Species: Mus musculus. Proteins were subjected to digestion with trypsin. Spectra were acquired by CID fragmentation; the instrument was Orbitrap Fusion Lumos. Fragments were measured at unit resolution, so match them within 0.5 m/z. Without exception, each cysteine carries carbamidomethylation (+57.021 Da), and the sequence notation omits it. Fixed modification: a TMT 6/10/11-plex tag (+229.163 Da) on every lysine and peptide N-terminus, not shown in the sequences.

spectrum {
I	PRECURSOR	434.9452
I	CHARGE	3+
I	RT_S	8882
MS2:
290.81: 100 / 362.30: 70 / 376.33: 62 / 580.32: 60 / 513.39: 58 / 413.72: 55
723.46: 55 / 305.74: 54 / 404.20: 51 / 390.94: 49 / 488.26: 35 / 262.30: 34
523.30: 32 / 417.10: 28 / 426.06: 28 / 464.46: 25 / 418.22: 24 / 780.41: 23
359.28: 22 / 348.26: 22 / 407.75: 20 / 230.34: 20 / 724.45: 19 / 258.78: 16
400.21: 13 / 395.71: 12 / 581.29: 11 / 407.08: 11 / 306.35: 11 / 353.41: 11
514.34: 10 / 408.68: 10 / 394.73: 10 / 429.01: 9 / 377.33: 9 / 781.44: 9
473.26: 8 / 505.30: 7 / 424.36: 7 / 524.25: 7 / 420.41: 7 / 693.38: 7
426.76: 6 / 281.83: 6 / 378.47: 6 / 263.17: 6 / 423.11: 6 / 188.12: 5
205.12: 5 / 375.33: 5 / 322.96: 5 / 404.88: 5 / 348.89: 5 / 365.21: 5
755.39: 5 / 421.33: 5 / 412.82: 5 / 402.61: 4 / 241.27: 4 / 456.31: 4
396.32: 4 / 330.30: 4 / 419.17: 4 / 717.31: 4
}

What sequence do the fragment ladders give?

Given a precursor m/z of 434.9452 and a charge of 3+, the neutral mass equals 1301.814 Da.

y series, reading in from the C-terminus, initial value water plus a proton (19.018):
y1 376.33: +357.31 = K(+229.16)
y2 523.30: +146.97 = maybe F, or M(+15.99)
y3 580.32: +57.02 = G
y4 693.38: +113.06 = L/I
MH+ exceeds the last y ion by 609.44, corresponding to residues left unassigned

b series, N-terminal end first, starting from the mass of a proton (1.007):
b2 456.31: +455.30 = a gap that may be E + P, or L/I + L/I, after taking off the terminal +229.16 (this step gives no order)
b3 513.39: +57.08 = G
b5 723.46: +210.07 = a gap that may be L/I + P (this step gives no order)
b6 780.41: +56.95 = G
What is left from the last b ion to MH+ less water: 504.40 = a gap that may be F + K(+229.16), or K(+229.16) + M(+15.99) (this step gives no order)

Between the cleavages of b 513.39 and y 693.38, by the precursor mass: 97.06 = P

From these steps alone: <455.30>GPLG<146.97>K. Mass does not tell L from I, so L stands for either.

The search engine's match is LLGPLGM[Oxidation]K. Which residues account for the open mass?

Gap 455.30 -> [TMT6plex]-LL (455.331)
Gap 146.97 -> M[Oxidation] (147.035)
Whole peptide: calculated 1301.815 Da, measured 1301.814.

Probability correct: 99%
Peak annotations:
ion	m/z
y2^2	262.30
y3^2	290.81
b4^2	305.74
b5-18^2	353.41
y1-17	359.28
b5^2	362.30
y1	376.33
y1 iso1	377.33
b6^2	390.94
y5^2	395.71
y6^2	424.36
parent-18^3	429.01
b2	456.31
b7^2	464.46
y2-18	505.30
b3	513.39
b3 iso1	514.34
y2	523.30
y2 iso1	524.25
y3	580.32
y3 iso1	581.29
y4	693.38
b5	723.46
b5 iso1	724.45
b6	780.41
b6 iso1	781.44